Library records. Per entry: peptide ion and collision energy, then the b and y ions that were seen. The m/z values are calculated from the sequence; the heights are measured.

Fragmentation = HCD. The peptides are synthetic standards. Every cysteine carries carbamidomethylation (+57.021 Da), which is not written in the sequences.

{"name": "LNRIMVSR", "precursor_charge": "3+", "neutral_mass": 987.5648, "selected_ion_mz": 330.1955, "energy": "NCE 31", "msms": [[175.119, 26, "y1"], [192.621, 2, "b3++"], [262.151, 17, "y2"], [361.219, 25, "y3"], [381.226, 9, "y6++"], [384.235, 15, "b3"], [438.248, 100, "y7++"], [492.260, 19, "y4"], [497.319, 4, "b4"], [605.344, 11, "y5"], [628.360, 2, "b5"]]}

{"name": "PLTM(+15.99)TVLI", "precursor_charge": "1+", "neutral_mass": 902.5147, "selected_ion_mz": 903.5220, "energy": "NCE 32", "msms": [[211.144, 33, "b2"], [245.186, 7, "y2"], [312.192, 74, "b3"], [459.227, 80, "b4"], [560.275, 100, "b5"], [592.337, 4, "y5"], [659.343, 87, "b6"], [772.427, 52, "b7"]]}

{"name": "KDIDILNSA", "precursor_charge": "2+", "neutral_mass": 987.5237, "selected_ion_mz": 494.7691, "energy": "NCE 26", "msms": [[177.087, 68, "y2"], [244.129, 7, "b2"], [291.130, 17, "y3"], [349.708, 8, "b6++"], [357.213, 19, "b3"], [404.214, 8, "y4"], [406.729, 6, "b7++"], [450.245, 17, "b8++"], [472.240, 26, "b4"], [585.324, 100, "b5"], [698.408, 86, "b6"], [812.451, 55, "b7"], [899.483, 13, "b8"]]}

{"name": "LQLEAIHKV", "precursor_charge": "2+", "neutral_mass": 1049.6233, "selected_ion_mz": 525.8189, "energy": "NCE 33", "msms": [[118.086, 2, "y1"], [242.150, 90, "b2"], [246.181, 26, "y2"], [355.234, 7, "b3"], [383.240, 54, "y3"], [405.248, 4, "y7++"], [469.277, 4, "y8++"], [496.324, 10, "y4"], [555.314, 3, "b5"], [567.361, 22, "y5"], [696.404, 32, "y6"], [809.488, 100, "y7"], [937.547, 9, "y8"]]}